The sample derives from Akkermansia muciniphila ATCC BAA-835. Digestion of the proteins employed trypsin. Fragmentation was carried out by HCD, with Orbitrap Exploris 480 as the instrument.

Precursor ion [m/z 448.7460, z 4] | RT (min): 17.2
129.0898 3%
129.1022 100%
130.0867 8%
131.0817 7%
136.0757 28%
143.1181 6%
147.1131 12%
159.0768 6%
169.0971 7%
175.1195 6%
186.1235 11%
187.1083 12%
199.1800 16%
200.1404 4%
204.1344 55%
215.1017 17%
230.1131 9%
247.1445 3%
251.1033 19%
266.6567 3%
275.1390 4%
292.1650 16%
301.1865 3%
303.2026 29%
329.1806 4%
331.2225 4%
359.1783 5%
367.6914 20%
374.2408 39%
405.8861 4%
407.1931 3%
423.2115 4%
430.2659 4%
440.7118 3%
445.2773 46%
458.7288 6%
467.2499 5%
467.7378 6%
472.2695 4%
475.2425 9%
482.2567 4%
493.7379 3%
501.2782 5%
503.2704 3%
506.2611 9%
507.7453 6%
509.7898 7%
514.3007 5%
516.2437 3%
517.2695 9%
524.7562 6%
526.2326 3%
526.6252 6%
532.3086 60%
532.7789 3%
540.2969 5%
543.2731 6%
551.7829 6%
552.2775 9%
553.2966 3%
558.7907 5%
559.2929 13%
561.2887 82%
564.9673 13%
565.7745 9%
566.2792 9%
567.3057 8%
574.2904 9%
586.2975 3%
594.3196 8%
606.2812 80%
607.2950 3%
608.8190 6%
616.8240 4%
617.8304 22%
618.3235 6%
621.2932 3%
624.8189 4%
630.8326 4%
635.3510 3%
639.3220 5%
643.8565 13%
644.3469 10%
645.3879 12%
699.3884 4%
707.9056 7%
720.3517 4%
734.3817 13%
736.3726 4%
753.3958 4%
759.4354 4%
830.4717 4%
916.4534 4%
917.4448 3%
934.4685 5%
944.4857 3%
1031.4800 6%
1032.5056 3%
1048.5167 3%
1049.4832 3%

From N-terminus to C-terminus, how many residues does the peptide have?
The peptide is 17 residues long.

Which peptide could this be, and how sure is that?
1) VDYKVDKNANISAAVGK [99%]

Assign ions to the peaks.
129.1022 y1-H2O
130.0867 y1-NH3
136.0757 immonium Y
147.1131 y1
186.1235 y2-H2O
187.1083 a2
204.1344 y2
215.1017 b2
230.1131 SAA internal
266.6567 y6^2
303.2026 y3
329.1806 SAAV internal
374.2408 y4
407.1931 DYK internal
445.2773 y5
472.2695 y14^3
506.2611 b4
514.3007 y6-H2O
517.2695 b9^2
526.6252 y15^3
532.3086 y6
564.9673 y16^3
565.7745 b10-NH3^2
566.2792 b10-NH3^2 isotope
574.2904 b10^2
594.3196 y12^2
630.8326 b11^2
643.8565 y13^2
645.3879 y7
699.3884 y14-NH3^2
707.9056 y14^2
720.3517 b6
736.3726 b14-H2O^2
759.4354 y8
830.4717 y9
944.4857 b8-H2O

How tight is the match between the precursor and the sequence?
The error is +1.2 ppm relative to the theoretical m/z of 448.7454.